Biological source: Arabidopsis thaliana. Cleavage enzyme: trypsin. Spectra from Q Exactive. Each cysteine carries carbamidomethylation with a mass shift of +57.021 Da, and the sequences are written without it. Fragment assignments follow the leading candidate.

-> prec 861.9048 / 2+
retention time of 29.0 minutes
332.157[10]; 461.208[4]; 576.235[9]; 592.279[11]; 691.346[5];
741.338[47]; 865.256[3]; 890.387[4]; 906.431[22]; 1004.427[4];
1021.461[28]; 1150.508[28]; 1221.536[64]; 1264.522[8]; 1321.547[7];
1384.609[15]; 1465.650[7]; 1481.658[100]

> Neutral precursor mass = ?
1721.795 Da, from (m/z − 1.00728) × 2.

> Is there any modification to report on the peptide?
No, none.

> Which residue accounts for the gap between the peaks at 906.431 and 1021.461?
Here the gap is 115.030, a match for aspartate (D) with its residue mass of 115.027.

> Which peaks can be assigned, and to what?
592.279 is y(5), 691.346 is y(6) +V, 906.431 is y(9) +GSA, 1021.461 is y(10) +D, 1150.508 is y(11) +E, 1221.536 is y(12) +A, 1384.609 is y(13) +Y, 1481.658 is y(14) +P, 741.338 is y(14) 2+, 461.208 is y(4)-NH3, 1004.427 is y(10)-NH3, 576.235 is int. PYAED

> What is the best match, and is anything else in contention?
* LQPYAEDGSAVNMEAK - 99%

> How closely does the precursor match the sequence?
The calculated m/z comes out at 861.9038, for an error of +1.2 ppm.

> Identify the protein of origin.
Carotene epsilon-monooxygenase, chloroplastic (CYP97C1, Q6TBX7), residues 200 to 215; number of other genes with the same peptide: 3.